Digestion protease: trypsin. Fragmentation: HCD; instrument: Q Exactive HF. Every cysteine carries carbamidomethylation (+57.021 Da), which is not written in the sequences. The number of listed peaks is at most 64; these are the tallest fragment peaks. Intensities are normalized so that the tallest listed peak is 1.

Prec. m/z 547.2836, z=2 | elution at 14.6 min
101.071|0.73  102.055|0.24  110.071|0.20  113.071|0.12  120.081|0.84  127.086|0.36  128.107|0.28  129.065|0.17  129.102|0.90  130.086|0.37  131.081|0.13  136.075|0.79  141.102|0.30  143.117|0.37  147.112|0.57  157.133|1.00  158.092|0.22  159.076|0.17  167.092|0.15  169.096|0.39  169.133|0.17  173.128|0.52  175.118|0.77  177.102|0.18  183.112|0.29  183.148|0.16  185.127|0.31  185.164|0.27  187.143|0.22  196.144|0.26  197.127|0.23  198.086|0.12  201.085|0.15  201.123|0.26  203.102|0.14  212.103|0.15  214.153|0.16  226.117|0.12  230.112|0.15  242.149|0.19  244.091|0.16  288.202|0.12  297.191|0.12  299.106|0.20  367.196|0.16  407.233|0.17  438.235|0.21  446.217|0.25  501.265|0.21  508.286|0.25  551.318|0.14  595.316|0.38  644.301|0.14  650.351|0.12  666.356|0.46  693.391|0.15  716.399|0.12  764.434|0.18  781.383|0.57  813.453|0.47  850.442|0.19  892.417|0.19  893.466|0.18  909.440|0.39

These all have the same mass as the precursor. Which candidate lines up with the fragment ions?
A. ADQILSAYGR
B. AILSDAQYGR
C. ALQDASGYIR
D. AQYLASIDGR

Answer C: ALQDASGYIR. Matched b and y ions by option: 2 for A, 3 for B, 8 for C and 1 for D.

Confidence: very strong, 99%
Fragment matches: 157.133 [a_2]; 136.075 [imm Y]; 175.118 [y_1]; 101.071 [imm Q]; 781.383 [y_7]; 666.356 [y_6]; 909.440 [y_8]; 595.316 [y_5]; 185.127 [b_2]; 508.286 [y_4]; 446.217 [y_8-18(2+)]; 158.092 [y_1-17]; 892.417 [y_8-17]; 288.202 [y_2]